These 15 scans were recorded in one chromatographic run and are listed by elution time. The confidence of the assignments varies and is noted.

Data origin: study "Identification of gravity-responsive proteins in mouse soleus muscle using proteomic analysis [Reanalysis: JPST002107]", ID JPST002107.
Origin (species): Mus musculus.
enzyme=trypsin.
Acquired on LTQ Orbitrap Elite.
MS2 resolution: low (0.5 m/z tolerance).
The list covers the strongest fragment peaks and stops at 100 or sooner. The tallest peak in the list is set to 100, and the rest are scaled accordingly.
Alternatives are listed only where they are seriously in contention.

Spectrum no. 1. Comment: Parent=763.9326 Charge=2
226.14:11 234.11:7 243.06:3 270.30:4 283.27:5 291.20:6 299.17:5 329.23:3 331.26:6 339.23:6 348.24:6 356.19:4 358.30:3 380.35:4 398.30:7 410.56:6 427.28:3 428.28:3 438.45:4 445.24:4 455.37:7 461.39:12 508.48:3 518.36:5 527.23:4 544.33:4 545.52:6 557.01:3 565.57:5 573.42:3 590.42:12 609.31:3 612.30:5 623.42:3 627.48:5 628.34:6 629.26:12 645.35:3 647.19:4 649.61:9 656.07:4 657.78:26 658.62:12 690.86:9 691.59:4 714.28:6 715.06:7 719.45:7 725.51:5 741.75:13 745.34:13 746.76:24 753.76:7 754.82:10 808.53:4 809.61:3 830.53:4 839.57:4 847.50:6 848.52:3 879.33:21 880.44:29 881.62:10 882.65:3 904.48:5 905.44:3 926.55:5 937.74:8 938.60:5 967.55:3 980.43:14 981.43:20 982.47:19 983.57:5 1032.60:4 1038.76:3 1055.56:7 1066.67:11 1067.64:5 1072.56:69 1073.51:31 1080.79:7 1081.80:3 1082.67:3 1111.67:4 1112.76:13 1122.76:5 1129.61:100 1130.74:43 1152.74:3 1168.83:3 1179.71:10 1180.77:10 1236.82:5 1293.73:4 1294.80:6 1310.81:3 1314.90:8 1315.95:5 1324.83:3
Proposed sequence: VLGKPK(cam)QEELNSK (prob. 0.65) or another sequence or form (prob. 0.35)
Fragment matches:
ion	m/z
y9	1129.61
y9 13C	1130.74
y11^2+	657.78
y5	590.42
y4	461.39
b9	1066.67
b10	1179.71
precursor-H2O^2+	754.82
b10 13C	1180.77
b12^2+	690.86
y11	1314.90
b8	937.74
y6	719.45
y2	234.11
b4	398.30
y3	348.24
y3-NH3	331.26
y7	847.50
y11 13C	1315.95
b9 13C	1067.64
b8 13C	938.60
b7	808.53
y7-NH3	830.53
b11	1293.73
b3	270.30
y8	1032.60
b4-H2O	380.35
y9-H2O	1111.67
y7 13C	848.52
y5-NH3	573.42
b7 13C	809.61

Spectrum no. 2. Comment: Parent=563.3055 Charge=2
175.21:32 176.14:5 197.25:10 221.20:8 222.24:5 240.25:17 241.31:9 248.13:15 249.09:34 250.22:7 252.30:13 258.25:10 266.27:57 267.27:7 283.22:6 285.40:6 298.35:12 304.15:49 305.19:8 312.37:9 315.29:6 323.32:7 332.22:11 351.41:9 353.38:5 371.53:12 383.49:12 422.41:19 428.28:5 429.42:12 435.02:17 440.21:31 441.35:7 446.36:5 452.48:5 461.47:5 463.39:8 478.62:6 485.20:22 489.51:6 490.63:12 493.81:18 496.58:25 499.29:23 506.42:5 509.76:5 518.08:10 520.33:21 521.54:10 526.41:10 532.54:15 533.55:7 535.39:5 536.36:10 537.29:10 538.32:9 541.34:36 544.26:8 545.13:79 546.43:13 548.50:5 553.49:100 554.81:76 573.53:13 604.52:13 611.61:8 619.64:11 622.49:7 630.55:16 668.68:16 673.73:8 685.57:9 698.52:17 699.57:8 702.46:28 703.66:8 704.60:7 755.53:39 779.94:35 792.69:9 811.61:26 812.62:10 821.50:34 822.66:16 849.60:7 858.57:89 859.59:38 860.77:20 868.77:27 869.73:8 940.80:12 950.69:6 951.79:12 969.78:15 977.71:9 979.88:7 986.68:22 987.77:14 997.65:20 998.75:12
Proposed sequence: KELSDIAH(cam)R (prob. 0.70) or another sequence or form (prob. 0.30)
Fragment matches:
ion	m/z
y4	553.49
y6	755.53
y1	175.21
y3	440.21
y8	997.65
b2-H2O	240.25
y7^2+	435.02
b5	573.53
y8 13C	998.75
b2	258.25
b3-H2O	353.38
y4-H2O	535.39

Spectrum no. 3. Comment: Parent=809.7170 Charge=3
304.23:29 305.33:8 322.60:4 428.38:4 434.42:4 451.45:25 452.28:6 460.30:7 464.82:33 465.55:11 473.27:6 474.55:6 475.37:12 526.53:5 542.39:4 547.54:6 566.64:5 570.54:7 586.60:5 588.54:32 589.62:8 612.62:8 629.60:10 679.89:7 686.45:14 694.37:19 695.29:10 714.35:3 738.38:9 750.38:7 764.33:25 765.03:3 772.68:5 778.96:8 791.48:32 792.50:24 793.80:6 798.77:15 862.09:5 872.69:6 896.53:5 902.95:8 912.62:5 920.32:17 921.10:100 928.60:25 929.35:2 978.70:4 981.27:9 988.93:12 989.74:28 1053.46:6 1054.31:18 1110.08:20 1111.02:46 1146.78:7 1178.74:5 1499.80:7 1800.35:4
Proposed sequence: HALEHPEPESEQN(deam)GLERPGSGR (prob. 0.90)
Fragment matches:
ion	m/z
y9^2+	464.82
b5	588.54
b3-H2O	304.23
y9	928.60
b4	451.45
y21^3+	764.33
y20^2+	1110.08
y13^2+	694.37
y17^2+	920.32
y15-H2O^2+	798.77
y18^2+	988.93
y6	629.60
b14^2+	778.96
b5 13C	589.62
y6-NH3	612.62
b13	1499.80
b5-H2O	570.54
b4 13C	452.28
y5	473.27
y11^2+	586.60
b3	322.60

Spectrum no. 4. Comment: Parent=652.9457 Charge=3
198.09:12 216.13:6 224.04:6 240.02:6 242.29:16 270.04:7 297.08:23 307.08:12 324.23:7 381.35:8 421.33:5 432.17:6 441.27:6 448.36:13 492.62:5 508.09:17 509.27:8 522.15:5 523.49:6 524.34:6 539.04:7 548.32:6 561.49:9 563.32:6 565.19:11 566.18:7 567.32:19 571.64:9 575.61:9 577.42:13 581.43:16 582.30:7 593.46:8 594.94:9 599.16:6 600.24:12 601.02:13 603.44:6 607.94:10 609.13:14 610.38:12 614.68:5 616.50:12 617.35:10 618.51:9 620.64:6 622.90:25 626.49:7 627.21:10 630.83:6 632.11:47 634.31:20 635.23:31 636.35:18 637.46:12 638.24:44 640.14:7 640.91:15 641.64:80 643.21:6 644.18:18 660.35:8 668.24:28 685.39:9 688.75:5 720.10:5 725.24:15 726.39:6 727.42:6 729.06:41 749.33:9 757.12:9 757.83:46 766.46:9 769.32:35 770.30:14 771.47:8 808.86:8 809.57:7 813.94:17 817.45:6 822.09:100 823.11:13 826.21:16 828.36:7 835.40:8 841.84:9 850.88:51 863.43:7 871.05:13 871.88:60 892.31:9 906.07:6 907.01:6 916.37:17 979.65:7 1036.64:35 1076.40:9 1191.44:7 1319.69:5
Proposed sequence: (cam)-GTVWHKDC(cam)FTC(cam)SNC(cam)K (prob. 0.70) or another sequence or form (prob. 0.30)
Fragment matches:
ion	m/z
y12^2+	822.09
b5	638.24
y11^2+	729.06
y6	769.32
y5	668.24
b3-H2O	297.08
y4	508.09
y7	916.37
b13^2+	826.21
y13^3+	581.43
b11^2+	725.24
y6 13C	770.30
b2-H2O	198.09
y2	307.08
b9^2+	594.94
b6-NH3	749.33
y8	1076.40
b6	766.46
y4 13C	509.27
y10^2+	660.35
b7-H2O	863.43
y9	1191.44
b14^2+	906.07
b7^2+	441.27
b7-H2O^2+	432.17
b2	216.13

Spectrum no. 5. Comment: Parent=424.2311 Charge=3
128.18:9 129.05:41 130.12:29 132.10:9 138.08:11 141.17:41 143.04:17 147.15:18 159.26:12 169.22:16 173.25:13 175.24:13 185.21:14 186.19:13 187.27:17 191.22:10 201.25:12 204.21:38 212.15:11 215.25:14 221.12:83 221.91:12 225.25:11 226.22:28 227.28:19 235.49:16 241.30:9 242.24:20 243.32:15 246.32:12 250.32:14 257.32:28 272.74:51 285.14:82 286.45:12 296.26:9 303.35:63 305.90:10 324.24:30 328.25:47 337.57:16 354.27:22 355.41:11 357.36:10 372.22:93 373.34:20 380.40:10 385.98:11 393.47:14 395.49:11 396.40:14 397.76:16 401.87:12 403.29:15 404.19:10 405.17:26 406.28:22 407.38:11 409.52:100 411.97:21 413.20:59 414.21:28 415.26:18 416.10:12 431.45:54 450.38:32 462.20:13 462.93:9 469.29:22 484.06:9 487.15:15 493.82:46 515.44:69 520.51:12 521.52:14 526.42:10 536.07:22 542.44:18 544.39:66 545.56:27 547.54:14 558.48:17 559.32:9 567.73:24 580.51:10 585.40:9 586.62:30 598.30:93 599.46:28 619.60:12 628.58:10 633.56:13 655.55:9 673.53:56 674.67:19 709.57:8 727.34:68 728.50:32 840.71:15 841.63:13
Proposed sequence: HFSPEELK(cam)VK (prob. 0.70) or another sequence or form (prob. 0.30)
Fragment matches:
ion	m/z
b3	372.22
b5	598.30
b2	285.14
b6	727.34
y4	544.39
y5	673.53
y3	431.45
y4^2+	272.74
y8^2+	493.82
y1-H2O	129.05
b6 13C	728.50
y7^2+	450.38
b5 13C	599.46
y4 13C	545.56
b4	469.29
b3 13C	373.34
y5 13C	674.67
y1	147.15
y2	246.32
y6^2+	401.87
y4-H2O	526.42

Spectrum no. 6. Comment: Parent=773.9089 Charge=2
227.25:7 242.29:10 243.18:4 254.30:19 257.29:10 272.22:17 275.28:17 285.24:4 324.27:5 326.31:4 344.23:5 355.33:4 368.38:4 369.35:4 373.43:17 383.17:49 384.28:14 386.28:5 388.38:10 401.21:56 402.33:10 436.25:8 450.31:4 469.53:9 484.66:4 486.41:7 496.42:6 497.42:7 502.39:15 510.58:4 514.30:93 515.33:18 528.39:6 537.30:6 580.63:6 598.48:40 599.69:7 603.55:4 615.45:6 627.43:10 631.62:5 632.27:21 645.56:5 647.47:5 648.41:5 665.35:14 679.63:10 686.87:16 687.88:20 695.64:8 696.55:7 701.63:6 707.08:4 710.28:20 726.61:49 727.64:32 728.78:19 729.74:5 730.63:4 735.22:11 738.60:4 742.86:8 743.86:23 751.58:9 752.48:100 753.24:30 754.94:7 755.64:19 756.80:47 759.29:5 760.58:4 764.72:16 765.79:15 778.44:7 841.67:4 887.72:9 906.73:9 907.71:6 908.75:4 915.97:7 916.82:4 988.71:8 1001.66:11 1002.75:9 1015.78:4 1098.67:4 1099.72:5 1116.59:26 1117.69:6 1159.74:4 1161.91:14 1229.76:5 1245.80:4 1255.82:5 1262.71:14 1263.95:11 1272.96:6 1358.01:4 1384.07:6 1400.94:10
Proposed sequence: (carb)-LQTC(cam)C(cam)DKPLLKK (prob. 0.85) or another sequence or form (prob. 0.15)
Fragment matches:
ion	m/z
y6	726.61
y5	598.48
y10^2+	632.27
y2	275.28
y9	1161.91
y10	1262.71
y8	1001.66
a2 or y2-H2O	257.29
y3	388.38
b11	1400.94
b4-H2O	528.39
b3	386.28
b2	285.24
y7	841.67
b3-NH3	369.35
b3-H2O	368.38
b9	1159.74

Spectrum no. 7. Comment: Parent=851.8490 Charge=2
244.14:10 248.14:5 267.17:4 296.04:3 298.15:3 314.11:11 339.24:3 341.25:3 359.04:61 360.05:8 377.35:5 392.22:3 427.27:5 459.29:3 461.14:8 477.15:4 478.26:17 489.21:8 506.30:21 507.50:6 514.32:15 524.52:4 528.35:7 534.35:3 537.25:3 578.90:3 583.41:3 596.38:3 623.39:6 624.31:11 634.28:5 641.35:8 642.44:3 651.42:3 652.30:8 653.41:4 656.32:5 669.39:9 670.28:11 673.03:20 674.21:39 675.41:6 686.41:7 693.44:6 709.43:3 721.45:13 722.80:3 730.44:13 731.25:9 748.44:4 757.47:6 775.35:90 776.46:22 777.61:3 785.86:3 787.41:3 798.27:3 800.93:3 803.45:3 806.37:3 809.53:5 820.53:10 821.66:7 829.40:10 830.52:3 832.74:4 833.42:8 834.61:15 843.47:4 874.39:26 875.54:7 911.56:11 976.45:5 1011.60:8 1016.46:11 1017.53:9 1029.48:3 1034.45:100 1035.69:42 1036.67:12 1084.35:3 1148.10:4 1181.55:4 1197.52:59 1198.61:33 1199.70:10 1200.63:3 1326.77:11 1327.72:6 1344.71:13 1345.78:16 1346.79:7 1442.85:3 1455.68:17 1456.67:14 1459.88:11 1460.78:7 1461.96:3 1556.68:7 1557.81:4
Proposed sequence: (cam)-GEDFYC(cam)VTC(cam)HETK (prob. 0.60) or GE(cam)DFYC(cam)VTC(cam)HETK (prob. 0.10) or another sequence or form (prob. 0.30)
Too few site-determining ions to place the modification firmly.
Fragment matches under the best match:
ion	m/z
y8	1034.45
y6	775.35
b3	359.04
y9	1197.52
y5	674.21
y9 13C	1198.61
y7	874.39
y6 13C	776.46
b4	506.30
y10^2+	673.03
b11	1455.68
a4	478.26
y4	514.32
b11 13C	1456.67
y11^2+	730.44
y10	1344.71
y11-H2O^2+	721.45
y8-H2O	1016.46
b6	829.40
b2	244.14
y8-H2O 13C	1017.53
b5	669.39
b3 13C	360.05
a5	641.35
b12	1556.68
y7 13C	875.54
y6-H2O	757.47
y2	248.14
y5-H2O	656.32
y3	377.35
b12 13C	1557.81
b8	1029.48
b3-H2O	341.25
b6 13C	830.52

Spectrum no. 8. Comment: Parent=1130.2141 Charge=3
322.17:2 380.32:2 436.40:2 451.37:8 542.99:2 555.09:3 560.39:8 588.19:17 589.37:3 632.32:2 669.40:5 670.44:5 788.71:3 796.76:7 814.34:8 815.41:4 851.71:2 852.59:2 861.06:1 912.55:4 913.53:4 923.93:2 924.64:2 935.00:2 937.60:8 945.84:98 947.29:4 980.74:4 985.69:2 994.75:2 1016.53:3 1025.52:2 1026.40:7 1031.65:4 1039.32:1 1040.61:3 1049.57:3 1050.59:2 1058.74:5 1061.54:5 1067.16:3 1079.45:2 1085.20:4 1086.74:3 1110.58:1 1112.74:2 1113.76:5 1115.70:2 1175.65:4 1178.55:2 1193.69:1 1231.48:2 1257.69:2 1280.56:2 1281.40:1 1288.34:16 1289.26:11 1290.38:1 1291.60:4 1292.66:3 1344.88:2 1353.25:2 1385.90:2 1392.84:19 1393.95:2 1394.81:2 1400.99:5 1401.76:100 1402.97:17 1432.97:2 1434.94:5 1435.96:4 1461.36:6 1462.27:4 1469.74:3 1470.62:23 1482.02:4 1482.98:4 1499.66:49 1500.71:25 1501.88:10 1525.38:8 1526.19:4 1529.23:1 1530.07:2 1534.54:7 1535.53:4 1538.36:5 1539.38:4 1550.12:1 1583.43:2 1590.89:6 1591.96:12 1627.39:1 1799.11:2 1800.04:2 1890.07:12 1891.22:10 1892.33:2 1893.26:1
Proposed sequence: HALEHPEPESEQN(deam)GLERPGSGRETPQPIPAQ (prob. 0.90)
Fragment matches:
ion	m/z
y18^2+	945.84
b13	1499.66
b13 13C	1500.71
b5	588.19
y24^2+	1288.34
y18	1890.07
y18 13C	1891.22
b4	451.37
b7	814.34
y28^2+	1534.54
y14	1434.94
y14 13C	1435.96
b7 13C	815.41
y27^2+	1469.74
b5 13C	589.37
b9	1040.61
y20^2+	1067.16
b3	322.17

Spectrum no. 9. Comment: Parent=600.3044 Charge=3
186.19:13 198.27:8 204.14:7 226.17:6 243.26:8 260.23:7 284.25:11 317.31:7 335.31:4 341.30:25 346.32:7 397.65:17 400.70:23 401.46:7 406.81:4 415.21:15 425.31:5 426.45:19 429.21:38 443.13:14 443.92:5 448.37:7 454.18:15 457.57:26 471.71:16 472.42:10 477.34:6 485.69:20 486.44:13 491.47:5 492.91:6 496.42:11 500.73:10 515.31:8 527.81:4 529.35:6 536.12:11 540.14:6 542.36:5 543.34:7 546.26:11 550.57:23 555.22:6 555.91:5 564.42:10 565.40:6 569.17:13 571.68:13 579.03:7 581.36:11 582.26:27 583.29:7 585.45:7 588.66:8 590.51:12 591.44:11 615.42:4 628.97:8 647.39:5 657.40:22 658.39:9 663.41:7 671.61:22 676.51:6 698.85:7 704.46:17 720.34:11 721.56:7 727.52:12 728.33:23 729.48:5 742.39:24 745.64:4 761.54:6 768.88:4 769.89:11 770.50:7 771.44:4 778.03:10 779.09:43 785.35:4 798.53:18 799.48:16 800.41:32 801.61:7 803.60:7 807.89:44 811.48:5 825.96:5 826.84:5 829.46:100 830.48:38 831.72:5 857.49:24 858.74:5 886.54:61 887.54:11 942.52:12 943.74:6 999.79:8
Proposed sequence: none found

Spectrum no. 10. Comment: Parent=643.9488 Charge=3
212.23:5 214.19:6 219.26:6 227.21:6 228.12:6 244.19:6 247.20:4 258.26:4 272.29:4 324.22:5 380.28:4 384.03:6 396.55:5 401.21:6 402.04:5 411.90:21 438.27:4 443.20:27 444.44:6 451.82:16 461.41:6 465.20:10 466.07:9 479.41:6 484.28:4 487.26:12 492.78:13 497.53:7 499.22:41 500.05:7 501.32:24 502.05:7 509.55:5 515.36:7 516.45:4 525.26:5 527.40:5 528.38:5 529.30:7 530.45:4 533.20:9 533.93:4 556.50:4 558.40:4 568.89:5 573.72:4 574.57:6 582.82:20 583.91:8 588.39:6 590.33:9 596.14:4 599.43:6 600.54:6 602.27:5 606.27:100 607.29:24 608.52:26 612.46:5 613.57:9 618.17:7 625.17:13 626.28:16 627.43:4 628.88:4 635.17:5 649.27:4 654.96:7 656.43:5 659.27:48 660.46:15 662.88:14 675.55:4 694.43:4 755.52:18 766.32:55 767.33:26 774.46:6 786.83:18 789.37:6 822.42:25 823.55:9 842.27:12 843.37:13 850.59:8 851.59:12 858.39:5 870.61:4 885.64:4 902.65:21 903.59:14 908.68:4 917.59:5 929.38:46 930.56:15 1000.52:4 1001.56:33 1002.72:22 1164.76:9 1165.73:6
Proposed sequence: FVFHNEQVYC(cam)P(ox)DC(cam)AK (prob. 0.70) or another sequence or form (prob. 0.30)
Fragment matches:
ion	m/z
y5	606.27
y6	766.32
y7	929.38
b8	1001.56
b7-NH3^2+ or b7-H2O^2+	443.20
y6 13C	767.33
y5 13C	607.29
b8^2+	501.32
b8 13C	1002.72
b9^2+	582.82
b7^2+	451.82
y7 13C	930.56
b10^2+	662.88
y13^2+	842.27
y7^2+	465.20
a2	219.26
b6	774.46
b2	247.20

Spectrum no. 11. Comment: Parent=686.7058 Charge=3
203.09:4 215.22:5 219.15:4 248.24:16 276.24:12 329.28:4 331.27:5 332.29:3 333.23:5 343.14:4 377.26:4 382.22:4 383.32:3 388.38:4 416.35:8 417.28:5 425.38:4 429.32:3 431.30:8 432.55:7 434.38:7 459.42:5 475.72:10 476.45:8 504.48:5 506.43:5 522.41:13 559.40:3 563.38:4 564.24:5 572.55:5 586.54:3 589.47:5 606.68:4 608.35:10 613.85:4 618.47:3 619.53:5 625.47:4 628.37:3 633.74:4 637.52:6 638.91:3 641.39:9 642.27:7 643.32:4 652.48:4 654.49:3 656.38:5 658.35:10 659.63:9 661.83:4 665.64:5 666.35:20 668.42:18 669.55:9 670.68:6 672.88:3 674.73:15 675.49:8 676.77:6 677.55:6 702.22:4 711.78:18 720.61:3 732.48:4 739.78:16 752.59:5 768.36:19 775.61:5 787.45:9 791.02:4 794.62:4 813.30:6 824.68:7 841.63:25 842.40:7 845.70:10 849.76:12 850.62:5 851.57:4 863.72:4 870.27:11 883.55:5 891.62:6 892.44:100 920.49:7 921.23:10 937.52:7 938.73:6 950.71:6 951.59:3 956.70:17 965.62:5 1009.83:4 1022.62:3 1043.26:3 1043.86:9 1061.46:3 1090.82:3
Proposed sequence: AFTGFIVEAD(cam)TPGIHIGKK (prob. 0.25) or AFTGFIVE(cam)ADTPGIHIGKK (prob. 0.25) or (cam)-AFTGFIVEADTPGIHIGKK (prob. 0.20) or another sequence or form (prob. 0.30)
Too few site-determining ions to place the modification firmly.
Fragment matches under the best match:
ion	m/z
b17^2+	892.44
y15^2+	841.63
y14^2+	768.36
y13^2+	711.78
b18^2+	956.70
y8	849.76
y16^2+	870.27
y9^2+	475.72
y9	950.71
y8 13C	850.62
y7	752.59
b4	377.26
b2	219.15
y9 13C	951.59

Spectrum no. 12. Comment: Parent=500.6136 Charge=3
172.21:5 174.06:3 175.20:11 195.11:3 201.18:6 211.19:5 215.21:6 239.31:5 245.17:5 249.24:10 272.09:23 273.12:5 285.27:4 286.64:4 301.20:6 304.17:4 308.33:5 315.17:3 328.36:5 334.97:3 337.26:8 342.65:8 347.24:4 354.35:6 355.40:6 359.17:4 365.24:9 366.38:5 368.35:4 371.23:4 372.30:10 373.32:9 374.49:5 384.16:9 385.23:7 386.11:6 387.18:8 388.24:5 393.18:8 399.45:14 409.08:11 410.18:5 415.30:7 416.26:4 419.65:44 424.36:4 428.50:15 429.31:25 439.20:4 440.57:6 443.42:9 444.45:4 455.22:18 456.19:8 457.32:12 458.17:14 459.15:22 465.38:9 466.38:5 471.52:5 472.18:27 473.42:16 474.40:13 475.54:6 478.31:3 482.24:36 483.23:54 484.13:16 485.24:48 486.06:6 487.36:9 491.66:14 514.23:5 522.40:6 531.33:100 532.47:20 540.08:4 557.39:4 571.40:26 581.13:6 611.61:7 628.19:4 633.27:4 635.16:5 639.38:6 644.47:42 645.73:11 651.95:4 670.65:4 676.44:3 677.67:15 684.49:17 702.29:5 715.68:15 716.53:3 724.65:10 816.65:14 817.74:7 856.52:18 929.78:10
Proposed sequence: H(ox)GC(cam)TVLTALGTILK (prob. 0.70) or another sequence or form (prob. 0.30)
Fragment matches:
ion	m/z
y5	531.33
b9^2+	485.24
y6	644.47
b4	472.18
b5	571.40
y5 13C	532.47
b8	856.52
b6	684.49
y7	715.68
b13^2+	677.67
y8	816.65
y8^2+	409.08
y12^2+	645.73
y9	929.78
y9^2+	465.38
y8 13C	817.74
b2	211.19
b3	371.23
y7 13C	716.53

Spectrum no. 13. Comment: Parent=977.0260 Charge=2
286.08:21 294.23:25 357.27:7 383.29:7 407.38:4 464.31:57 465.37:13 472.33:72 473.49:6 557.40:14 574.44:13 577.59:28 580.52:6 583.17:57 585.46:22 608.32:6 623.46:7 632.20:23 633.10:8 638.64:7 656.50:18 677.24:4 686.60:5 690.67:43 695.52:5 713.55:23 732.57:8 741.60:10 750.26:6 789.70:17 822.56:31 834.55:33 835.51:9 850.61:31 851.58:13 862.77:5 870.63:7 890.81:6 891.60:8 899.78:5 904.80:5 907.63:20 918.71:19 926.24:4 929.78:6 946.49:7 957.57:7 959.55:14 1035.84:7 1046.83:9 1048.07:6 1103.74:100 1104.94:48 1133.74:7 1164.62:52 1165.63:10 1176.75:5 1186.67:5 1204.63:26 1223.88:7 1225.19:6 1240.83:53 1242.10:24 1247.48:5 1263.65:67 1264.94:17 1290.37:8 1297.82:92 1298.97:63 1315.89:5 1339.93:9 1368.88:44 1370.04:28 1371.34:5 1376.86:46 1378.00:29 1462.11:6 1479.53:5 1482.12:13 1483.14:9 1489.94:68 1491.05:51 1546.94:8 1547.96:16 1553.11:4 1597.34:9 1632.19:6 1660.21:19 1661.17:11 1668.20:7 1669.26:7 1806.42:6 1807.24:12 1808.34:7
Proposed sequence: (cam)-VEADLAGHGQEVLIGLFK (prob. 0.60) or VE(cam)ADLAGHGQEVLIGLFK (prob. 0.10) or another sequence or form (prob. 0.30)
Too few site-determining ions to place the modification firmly.
Fragment matches under the best match:
ion	m/z
y10	1103.74
y12	1297.82
b4	472.33
b14	1489.94
b12	1263.65
y12 13C	1298.97
b11^2+	583.17
y4	464.31
y11	1240.83
b11	1164.62
b14 13C	1491.05
y10 13C	1104.94
b13	1376.86
y13	1368.88
y6	690.67
y16^2+	834.55
b8	850.61
a8	822.56
b13 13C	1378.00
y13 13C	1370.04
y5	577.59
y2	294.23
b7	713.55
b5	585.46
b2	286.08
b9	907.63
b16	1660.21
y8	918.71
b6	656.50
y7	789.70
a5	557.40
b8 13C	851.58
y4 13C	465.37
y14	1482.12
b17	1807.24
b16 13C	1661.17
y14^2+	741.60
b11 13C	1165.63
y9	1046.83
y14 13C	1483.14
b15	1546.94
b17 13C	1808.34
b3	357.27
y11-NH3	1223.88
b10	1035.84
y16	1668.20
y16 13C	1669.26
b4 13C	473.49
b7-H2O	695.52
y3	407.38

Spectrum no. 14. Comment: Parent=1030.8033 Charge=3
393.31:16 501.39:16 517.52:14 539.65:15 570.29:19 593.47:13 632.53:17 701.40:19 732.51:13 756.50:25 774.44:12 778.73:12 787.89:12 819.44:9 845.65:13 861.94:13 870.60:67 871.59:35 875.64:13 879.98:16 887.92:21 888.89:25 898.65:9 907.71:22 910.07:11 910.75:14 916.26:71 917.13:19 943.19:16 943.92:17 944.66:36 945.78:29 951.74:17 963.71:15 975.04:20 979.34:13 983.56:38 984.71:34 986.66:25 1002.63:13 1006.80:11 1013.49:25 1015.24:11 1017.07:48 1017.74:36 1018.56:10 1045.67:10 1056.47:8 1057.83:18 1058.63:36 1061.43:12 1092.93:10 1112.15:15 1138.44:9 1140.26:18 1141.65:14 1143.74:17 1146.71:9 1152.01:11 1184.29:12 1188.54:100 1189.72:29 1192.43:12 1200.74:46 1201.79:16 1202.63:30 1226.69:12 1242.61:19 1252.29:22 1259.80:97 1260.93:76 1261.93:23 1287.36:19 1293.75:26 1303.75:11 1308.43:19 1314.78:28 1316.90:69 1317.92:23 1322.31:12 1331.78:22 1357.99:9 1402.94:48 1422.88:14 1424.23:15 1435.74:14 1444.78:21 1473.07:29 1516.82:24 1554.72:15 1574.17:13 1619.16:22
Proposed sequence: LTEDEVEKLMAGQ(deam)EDSNGC(cam)INYEAFVK (prob. 0.75) or LTEDEVEKLMAGQEDSN(deam)GC(cam)INYEAFVK (prob. 0.15)
Too few site-determining ions to place the modification firmly.
Fragment matches under the best match:
ion	m/z
b11	1259.80
b11 13C	1260.93
y16^2+ or y24^3+	916.26
y23^2+	1316.90
y7	870.60
y10	1200.74
y8	983.56
y18^2+	1017.74
b8	944.66
y7 13C	871.59
y21^2+	1202.63
b26^2+	1473.07
y11	1314.78
y6	756.50
y13	1516.82
y22^2+	1252.29
b9	1057.83
y9	1143.74
y3	393.31
y10 13C	1201.79
b15^2+	845.65
y5	593.47
b19-H2O^2+	1045.67
y20^2+	1138.44

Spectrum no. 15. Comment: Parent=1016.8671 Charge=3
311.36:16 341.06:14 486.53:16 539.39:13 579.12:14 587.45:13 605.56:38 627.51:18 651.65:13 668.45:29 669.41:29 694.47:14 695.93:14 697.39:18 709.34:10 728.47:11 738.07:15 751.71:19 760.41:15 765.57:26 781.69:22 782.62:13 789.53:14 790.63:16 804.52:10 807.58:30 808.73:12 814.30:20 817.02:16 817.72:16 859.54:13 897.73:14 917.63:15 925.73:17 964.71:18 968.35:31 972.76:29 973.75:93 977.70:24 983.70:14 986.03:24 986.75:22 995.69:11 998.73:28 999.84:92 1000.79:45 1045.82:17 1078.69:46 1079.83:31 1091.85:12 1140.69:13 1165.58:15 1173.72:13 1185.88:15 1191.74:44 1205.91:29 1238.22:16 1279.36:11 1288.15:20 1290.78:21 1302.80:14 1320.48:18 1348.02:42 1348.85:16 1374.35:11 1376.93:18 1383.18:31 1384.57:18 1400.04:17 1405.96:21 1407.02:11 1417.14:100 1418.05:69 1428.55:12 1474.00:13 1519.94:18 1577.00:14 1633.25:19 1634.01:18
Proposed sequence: KVADALANAAGH(cam)LDDLPGALSALSDLHAHK (prob. 0.15) or KVADALANAAGHLD(cam)DLPGALSALSDLHAHK (prob. 0.10) or KVADALANAAGHLDD(cam)LPGALSALSDLHAHK (prob. 0.10) or another sequence or form (prob. 0.65)
Too few site-determining ions to place the modification firmly.
Fragment matches under the best match:
ion	m/z
y14	1417.14
y14 13C	1418.05
y10	1078.69
y11	1191.74
b27^2+	1348.02
y5	605.56
y10 13C	1079.83
b28^2+	1383.18
b29^3+	968.35
y7	807.58
y15^2+ or b8-H2O	765.57
b20^2+	986.03
b15-H2O^2+	751.71
b15	1519.94
b11-H2O	964.71
b10	925.73
b16^2+	817.02
b24^2+	1165.58
b15^2+	760.41
y13-NH3	1302.80
y7-H2O	789.53
y5-H2O or y17^3+	587.45
y11-H2O	1173.72
y7 13C	808.73
b26^2+	1279.36
b28-H2O^2+	1374.35